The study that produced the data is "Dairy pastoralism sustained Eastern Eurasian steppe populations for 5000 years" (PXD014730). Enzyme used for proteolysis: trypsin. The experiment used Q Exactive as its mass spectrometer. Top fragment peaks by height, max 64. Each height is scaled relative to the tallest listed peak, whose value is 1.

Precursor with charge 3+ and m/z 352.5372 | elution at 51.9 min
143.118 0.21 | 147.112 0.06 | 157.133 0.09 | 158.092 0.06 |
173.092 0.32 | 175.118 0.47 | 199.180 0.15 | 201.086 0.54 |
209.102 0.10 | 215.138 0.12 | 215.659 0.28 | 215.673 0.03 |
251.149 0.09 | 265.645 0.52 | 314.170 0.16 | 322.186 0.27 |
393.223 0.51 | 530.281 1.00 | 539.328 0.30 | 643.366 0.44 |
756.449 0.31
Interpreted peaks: 175.118 y1, 322.186 y2, 393.223 y3, 530.281 y4, 265.645 y4++, 643.366 y5, 756.449 y6, 158.092 y1-NH3, 143.118 a2, 173.092 int AE-CO, 201.086 int AE, 209.102 int HA, 251.149 int IH, 314.170 int AEL
Proposed sequence: VAELIHAFR (prob. 0.99)
Modifications: none | Formula: C49H78N14O12 | Cleavages seen: 6 of 8 | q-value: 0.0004 | Observed mass: 1054.590 Da | Residues the ladder does not order: V1-E3